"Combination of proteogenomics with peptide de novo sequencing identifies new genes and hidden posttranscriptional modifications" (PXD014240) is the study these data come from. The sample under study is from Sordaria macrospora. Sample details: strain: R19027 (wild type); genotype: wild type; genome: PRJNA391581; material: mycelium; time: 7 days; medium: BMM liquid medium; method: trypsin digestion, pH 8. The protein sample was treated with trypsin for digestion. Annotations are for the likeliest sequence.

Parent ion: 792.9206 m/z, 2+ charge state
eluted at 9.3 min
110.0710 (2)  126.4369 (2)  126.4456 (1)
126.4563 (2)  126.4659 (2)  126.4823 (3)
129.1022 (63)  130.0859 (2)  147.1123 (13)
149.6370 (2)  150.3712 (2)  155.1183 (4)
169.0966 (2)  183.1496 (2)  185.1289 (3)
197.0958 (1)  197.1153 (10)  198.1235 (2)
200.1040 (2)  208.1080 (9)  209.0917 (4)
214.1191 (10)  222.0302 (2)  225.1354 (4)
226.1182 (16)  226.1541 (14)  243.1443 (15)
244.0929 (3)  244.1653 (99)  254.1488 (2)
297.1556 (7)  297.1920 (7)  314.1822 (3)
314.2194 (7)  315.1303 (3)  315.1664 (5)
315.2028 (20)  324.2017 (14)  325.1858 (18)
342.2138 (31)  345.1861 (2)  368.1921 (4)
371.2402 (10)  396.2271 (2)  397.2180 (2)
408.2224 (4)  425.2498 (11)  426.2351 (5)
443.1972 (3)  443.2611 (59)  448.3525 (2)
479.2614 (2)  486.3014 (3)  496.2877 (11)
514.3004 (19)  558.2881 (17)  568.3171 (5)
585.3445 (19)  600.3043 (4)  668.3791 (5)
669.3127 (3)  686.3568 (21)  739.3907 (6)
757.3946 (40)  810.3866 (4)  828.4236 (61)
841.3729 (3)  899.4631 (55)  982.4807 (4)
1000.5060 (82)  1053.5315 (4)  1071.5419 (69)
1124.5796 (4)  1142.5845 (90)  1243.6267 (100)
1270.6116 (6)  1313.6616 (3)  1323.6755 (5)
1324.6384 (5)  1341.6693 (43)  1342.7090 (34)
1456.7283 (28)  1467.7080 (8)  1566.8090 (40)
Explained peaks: 1243.6267 y14, 244.1653 y2, 1142.5845 b12, 1000.5060 y11, 1071.5419 y12, 129.1022 y1-18, 828.4236 y9, 443.2611 b4, 899.4631 y10, 1341.6693 b15, 757.3946 y8, 1342.7090 y15, 342.2138 b3, 1456.7283 y16, 686.3568 y7, 315.2028 y3, 514.3004 b5, 585.3445 b6, 325.1858 b3-17, 558.2881 y6, 226.1182 b2-17, 243.1443 b2, 324.2017 b3-18, 226.1541 y2-18, 147.1123 y1, 425.2498 b4-18, 496.2877 b5-18, 214.1191 internal NV, 314.2194 a3, 297.1920 y3-18, 297.1556 internal GAAP, 1324.6384 b15-17, 1323.6755 b15-18, 315.1664 internal NVT, 668.3791 b7-18, 426.2351 b4-17, 568.3171 b6-17, 1124.5796 b12-18, 1053.5315 y12-18, 982.4807 y11-18, 225.1354 b2-18, 600.3043 b13(2+), 486.3014 a5, 244.0929 internal QD, 669.3127 y7-17, 315.1303 internal AQD, 169.0966 internal AP, 130.0859 y1-17, 200.1040 internal AQ
Possible sequences:
1. KNVTAATAAAQDGAAPK	99%
Molecular formula: C66H113N21O24; Precursor error: -0.1 ppm; Matched intensity: 88%; Bonds covered: 16 of 16; Protein match: glutamine--tRNA ligase (SMACR_03036, A0A8S8ZTZ8); Species: Sordaria macrospora; Observed mass: 1583.827 Da